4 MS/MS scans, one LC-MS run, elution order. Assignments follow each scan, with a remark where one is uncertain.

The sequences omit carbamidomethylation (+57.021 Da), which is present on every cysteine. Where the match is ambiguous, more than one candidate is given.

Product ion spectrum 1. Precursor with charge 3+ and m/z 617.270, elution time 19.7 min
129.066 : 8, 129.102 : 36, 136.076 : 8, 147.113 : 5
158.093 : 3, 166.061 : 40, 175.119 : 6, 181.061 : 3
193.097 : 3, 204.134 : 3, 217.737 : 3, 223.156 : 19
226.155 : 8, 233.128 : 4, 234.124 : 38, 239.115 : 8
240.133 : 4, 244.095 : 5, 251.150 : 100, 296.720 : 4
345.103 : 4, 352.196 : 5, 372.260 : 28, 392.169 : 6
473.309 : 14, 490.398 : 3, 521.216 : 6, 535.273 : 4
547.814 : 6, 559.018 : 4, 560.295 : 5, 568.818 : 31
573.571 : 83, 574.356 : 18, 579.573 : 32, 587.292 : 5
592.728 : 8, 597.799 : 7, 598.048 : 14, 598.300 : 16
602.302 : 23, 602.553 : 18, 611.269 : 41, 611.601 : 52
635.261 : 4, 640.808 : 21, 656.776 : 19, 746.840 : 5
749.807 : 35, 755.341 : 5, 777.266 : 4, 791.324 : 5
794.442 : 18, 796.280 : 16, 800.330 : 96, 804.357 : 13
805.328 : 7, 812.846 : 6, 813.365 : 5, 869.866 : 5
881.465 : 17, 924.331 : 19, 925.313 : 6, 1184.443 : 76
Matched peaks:
mz,ion
175.119,y1
392.169,y3
521.216,y4
635.261,y5
924.331,y7
1184.443,y9
592.728,y9^2
656.776,y10^2
749.807,y12^2
800.330,y13^2
579.573,y14^3
251.150,b2
352.196,b3
158.093,y1-NH3
777.266,y6-H2O
791.324,y13-H2O^2
223.156,a2
611.269,prec-H2O^3
611.601,prec-NH3^3
226.155,KP internal
239.115,HT internal
244.095,NE internal
136.076,immonium Y
Ranking:
#1 IHTGEKPYECNECGR (toss-up)
#2 IHTGEKPYQCDECGR (toss-up)

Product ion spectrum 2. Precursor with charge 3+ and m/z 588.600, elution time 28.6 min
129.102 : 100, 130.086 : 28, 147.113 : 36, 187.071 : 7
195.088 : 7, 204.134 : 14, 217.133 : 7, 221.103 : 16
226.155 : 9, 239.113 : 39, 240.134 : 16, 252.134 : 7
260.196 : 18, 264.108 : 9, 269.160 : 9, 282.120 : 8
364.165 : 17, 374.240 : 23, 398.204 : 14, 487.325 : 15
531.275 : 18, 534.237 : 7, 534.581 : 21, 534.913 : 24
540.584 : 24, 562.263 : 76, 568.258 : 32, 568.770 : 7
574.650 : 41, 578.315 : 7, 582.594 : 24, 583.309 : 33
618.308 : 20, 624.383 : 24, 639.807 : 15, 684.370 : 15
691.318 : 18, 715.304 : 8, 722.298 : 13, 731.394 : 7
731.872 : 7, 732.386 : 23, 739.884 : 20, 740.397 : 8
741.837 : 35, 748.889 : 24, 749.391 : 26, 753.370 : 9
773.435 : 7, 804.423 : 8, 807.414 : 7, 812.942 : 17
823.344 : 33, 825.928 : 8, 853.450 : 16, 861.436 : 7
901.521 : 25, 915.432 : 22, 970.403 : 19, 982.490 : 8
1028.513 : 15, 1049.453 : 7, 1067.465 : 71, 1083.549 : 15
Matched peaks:
mz,ion
147.113,y1
204.134,y2
364.165,y3
562.263,y5
722.298,y6
823.344,y7
970.403,y8
1067.465,y9
534.237,y9^2
691.318,y12^2
741.837,y13^2
540.584,y14^3
282.120,b2
129.102,y1-H2O
130.086,y1-NH3
1049.453,y9-H2O
264.108,b2-H2O
582.594,prec-H2O^3
Ranking:
#1 [Carbamyl]-THTGEKPFTCPTCGK (near certain)

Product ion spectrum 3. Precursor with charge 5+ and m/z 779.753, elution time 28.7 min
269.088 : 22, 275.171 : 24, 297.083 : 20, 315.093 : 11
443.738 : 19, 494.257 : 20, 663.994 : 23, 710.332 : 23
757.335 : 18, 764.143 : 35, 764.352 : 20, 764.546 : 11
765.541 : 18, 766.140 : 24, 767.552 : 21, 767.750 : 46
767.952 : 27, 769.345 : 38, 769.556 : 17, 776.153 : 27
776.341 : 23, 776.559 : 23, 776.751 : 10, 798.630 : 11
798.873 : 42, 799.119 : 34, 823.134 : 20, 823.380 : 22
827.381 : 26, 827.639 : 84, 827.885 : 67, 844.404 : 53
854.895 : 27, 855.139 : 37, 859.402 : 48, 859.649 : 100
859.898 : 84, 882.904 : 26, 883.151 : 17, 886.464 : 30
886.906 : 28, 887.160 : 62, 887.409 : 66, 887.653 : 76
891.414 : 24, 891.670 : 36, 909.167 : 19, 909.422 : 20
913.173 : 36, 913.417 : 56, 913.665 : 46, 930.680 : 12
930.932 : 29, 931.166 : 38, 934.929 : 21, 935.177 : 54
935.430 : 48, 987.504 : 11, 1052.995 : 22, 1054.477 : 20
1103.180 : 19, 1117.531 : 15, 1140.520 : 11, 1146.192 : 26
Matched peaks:
mz,ion
275.171,y2
886.464,y7
443.738,y7^2
987.504,y8
494.257,y8^2
663.994,y16^3
1052.995,y17^2
1117.531,y18^2
844.404,y21^3
315.093,b3-NH3
776.153,prec-NH3^5
Ranking:
#1 [Carbamyl]-NSSQQDNSSRESPSLEDEETKKEEETPKQEEQK with an M+1 precursor (long shot)
#2 [Carbamyl]-N[Deamidated]SSQQDNSSRESPSLEDEETKKEEETPKQEEQK (long shot)
#3 [Carbamyl]-NSSQQDN[Deamidated]SSRESPSLEDEETKKEEETPKQEEQK (long shot)
#4 [Carbamyl]-NSSQQ[Deamidated]DNSSRESPSLEDEETKKEEETPKQEEQK (long shot)

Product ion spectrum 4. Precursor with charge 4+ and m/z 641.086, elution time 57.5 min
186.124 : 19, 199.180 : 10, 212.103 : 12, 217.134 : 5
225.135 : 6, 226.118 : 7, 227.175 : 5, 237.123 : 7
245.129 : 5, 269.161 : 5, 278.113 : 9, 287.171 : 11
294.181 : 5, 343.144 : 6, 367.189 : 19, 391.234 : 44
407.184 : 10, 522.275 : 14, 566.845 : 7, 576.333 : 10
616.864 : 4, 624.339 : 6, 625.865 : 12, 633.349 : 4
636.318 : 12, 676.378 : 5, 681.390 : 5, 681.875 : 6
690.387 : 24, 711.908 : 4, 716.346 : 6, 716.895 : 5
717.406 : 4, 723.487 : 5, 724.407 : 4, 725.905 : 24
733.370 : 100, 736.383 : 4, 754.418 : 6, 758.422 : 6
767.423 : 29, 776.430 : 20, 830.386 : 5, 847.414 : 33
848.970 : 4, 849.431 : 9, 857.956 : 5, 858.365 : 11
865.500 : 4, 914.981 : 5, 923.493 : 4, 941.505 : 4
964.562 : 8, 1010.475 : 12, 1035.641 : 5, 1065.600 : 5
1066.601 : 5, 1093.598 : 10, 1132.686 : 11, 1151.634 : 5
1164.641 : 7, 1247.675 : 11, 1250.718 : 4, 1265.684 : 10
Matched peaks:
mz,ion
294.181,y2
391.234,y3
522.275,y4
636.318,y5
733.370,y6
367.189,y6^2
847.414,y7
1010.475,y8
186.124,b2
287.171,b3
576.333,b11^2
1250.718,b12
625.865,b12^2
690.387,b13^2
725.905,b14^2
776.430,b15^2
857.956,b16^2
914.981,b17^2
716.346,y6-NH3
830.386,y7-NH3
269.161,b3-H2O
616.864,b12-H2O^2
681.875,b13-NH3^2
716.895,b14-H2O^2
767.423,b15-H2O^2
212.103,NP internal
217.134,PF-CO internal
226.118,PQ internal
245.129,PF internal
278.113,YN internal
343.144,PNM internal
Ranking:
#1 GKTPQVGDRVLVEATYNPNMPFK (near certain)

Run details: organism=Homo sapiens. Recorded for this sample: strain: U2OS; treatment: untreated; time: 0 h; extract: His10-SUMO-2 conjugate purification (denaturing). Enzyme used for proteolysis: trypsin. The fragmentation method was HCD.